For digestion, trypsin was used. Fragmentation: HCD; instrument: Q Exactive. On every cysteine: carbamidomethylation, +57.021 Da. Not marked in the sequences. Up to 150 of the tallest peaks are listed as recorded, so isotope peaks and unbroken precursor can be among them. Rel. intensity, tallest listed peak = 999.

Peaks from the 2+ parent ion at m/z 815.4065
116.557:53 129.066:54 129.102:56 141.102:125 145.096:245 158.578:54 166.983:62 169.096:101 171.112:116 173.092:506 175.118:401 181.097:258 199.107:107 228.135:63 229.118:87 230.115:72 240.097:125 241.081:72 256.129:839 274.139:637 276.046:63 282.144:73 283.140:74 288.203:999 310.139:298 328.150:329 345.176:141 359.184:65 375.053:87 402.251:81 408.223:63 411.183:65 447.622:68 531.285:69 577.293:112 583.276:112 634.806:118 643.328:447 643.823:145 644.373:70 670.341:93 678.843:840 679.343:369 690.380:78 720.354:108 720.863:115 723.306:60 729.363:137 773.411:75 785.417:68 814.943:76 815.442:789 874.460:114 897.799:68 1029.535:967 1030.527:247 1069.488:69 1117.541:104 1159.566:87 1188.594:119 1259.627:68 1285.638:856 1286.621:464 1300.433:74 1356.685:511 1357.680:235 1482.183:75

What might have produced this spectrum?
SSVAPANETELEQVR 99%

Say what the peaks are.
175.118 y1, 402.251 y3, 531.285 y4, 644.373 y5, 773.411 y6, 874.460 y7, 1117.541 y9, 1188.594 y10, 1285.638 y11, 643.328 y11²⁺, 1356.685 y12, 678.843 y12²⁺, 274.139 b3, 345.176 b4, 634.806 y11-NH3²⁺, 670.341 y12-NH3²⁺, 256.129 b3-H2O, 141.102 internal-AP-CO, 169.096 internal-AP, 171.112 internal-VA, 228.135 internal-QV, 283.140 internal-PAN, 679.343 y12²⁺ 13C, 1357.680 y12 13C

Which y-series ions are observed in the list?
y1, y3, y4, y5, y6, y7, y9, y10, y11 and y12.

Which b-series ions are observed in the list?
b3 and b4.

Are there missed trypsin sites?
None present.

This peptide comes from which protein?
Aquaglyceroporin-3 (TRIADDRAFT_51804, B3RKX8, Trichoplax adhaerens), residues 244 to 258.